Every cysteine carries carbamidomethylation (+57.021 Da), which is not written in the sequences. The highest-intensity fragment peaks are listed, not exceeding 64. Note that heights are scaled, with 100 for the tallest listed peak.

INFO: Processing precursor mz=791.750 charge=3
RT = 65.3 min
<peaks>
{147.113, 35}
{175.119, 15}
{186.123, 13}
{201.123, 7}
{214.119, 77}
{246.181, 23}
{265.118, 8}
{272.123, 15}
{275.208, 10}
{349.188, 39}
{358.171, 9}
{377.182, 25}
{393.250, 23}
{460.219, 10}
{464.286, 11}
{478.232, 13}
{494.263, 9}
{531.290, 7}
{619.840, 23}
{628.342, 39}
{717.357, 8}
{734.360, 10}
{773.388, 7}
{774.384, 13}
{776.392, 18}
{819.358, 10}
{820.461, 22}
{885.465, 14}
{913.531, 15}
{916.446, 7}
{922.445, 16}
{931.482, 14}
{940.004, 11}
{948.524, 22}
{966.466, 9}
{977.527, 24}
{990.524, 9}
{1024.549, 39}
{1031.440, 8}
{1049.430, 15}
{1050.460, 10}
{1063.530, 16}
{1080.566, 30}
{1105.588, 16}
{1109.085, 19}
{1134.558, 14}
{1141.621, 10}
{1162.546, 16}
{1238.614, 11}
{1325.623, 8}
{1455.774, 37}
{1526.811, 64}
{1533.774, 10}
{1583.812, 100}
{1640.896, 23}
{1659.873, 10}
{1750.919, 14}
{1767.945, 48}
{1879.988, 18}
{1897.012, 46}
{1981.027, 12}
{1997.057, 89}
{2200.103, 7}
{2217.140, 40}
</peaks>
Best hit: K(fo)GYTQQLAFRQPSSAFAAFVK (prob. 85%)
Theoretical neutral mass: 2372.2277 Da
Bonds covered: 14 of 20
Measured neutral mass: 2372.228 Da
Residues whose order the peaks leave open: F9-Q11, P12-S13, S14-A17
Annotated peaks: y1+ (147.113), a2+ (186.123), b2+ (214.119), y2+ (246.181), YT internal (265.118), PSS internal (272.123), a3+ (349.188), TQQ internal (358.171), b3+ (377.182), y3+ (393.250), b4-H2O+ (460.219), y4+ (464.286), b4+ (478.232), y15++ (820.461), y17-NH3++ (940.004), y17++ (948.524), y18-NH3++ (990.524), y10+ (1024.549), y19++ (1080.566), y20++ (1109.085), y13+ (1455.774), y14+ (1526.811), b13+ (1533.774), y16-NH3+ (1750.919), y16+ (1767.945), y18+ (1997.057), y20-NH3+ (2200.103), y20+ (2217.140)

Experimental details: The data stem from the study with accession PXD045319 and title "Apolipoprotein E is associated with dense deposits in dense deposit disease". The material is from Homo sapiens. Recorded for this sample: material: laser-microdissected glomeruli (FFPE kidney biopsy); clinical group: C3 glomerulonephritis. Digest: trypsin.